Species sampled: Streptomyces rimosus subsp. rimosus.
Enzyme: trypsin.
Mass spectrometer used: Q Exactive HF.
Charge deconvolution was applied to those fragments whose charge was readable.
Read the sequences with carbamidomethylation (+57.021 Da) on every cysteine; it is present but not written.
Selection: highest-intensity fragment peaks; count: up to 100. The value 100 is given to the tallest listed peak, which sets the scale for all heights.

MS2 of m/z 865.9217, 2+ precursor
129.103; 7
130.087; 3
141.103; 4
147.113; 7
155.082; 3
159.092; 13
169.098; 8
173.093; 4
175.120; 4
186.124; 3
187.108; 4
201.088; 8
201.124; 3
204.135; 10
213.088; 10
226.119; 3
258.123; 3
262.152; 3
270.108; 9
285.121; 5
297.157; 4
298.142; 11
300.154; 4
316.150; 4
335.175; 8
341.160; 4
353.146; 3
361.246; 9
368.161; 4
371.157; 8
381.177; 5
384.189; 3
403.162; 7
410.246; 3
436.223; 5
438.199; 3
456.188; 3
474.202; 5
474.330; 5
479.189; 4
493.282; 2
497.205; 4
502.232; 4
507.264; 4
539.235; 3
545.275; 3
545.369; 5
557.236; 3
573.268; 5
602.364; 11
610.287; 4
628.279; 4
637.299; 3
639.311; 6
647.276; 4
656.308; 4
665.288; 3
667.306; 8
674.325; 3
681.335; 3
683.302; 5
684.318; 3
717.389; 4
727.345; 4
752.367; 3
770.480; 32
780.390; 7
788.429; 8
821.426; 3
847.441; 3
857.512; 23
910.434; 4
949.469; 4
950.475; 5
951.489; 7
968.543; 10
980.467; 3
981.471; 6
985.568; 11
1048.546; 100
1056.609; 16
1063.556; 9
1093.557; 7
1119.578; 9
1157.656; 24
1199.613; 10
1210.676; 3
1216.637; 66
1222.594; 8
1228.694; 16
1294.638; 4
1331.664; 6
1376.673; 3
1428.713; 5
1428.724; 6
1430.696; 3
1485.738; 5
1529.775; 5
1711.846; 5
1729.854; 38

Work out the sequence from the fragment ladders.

The precursor m/z of 865.9217 at charge 2+ translates to a neutral mass of 1729.829 Da.

In the y series, reading runs from the C-terminus and begins at water plus a proton (19.018):
y1 175.120: +156.102 = R
y2 262.152: +87.032 = S
y 602.364: +340.212 = a gap that this step does not resolve
y 717.389: +115.025 = D
y 788.429: +71.040 = A
y 951.489: +163.060 = Y
y 1048.546: +97.057 = P
y 1119.578: +71.032 = A
y 1216.637: +97.059 = P
y 1331.664: +115.027 = D
y 1428.713: +97.049 = P
y 1485.738: +57.025 = G
Last y -> MH+ (whole peptide): 245.10 = a gap, perhaps M + N

Sequence with mass gaps: (245.10 Da)GPDPAPYAD(340.212 Da)SR.

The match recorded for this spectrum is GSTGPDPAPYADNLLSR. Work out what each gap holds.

245.10 = GST (calculated 245.101)
340.212 = NLL (calculated 340.211)
The whole peptide comes to 1729.827 Da, against 1729.829 measured.

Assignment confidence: 0.99
Peak annotations:
y1+	175.120
y2+	262.152
GPD internal	270.108
b4-H2O+	285.121
TGPD internal	371.157
PDPA internal	381.177
b6-H2O+	497.205
y5+	602.364
b8-H2O+	665.288
b8+	683.302
y6+	717.389
y7+	788.429
y8+	951.489
y9+	1048.546
y10+	1119.578
y11-NH3+	1199.613
y11+	1216.637
y12+	1331.664
y13+	1428.713
y14+	1485.738